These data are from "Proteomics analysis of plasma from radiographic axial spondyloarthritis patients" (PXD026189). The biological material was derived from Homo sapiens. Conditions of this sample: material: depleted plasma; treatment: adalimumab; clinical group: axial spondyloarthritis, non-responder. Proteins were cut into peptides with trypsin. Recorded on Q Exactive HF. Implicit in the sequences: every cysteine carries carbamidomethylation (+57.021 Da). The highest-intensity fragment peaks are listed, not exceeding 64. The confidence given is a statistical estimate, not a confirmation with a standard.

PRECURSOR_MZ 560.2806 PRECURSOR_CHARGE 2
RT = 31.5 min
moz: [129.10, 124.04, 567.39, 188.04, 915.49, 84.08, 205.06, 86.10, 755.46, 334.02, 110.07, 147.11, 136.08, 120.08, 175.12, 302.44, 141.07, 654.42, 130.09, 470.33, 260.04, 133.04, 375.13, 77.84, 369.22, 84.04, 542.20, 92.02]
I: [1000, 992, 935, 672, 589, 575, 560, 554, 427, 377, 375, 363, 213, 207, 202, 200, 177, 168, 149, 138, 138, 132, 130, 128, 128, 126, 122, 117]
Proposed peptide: GM(+15.99)CTSPPLIK
Reliability: very high, 99%
Molecular formula: C47H82N12O15S2 | Backbone bonds with an ion: 6 of 9 | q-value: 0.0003 | Stretches of unproven order: G1-M2, P7-I9
Fragment matches:
129.10,y(1)-H2O
567.39,y(5)
915.49,y(8)
84.08,imm(K-NH3)
205.06,b(2)
86.10,imm(L/I)
755.46,y(7)
147.11,y(1)
141.07,b(2)-CH4SO
654.42,y(6)
130.09,y(1)-NH3
470.33,y(4)
133.04,imm(C(cam))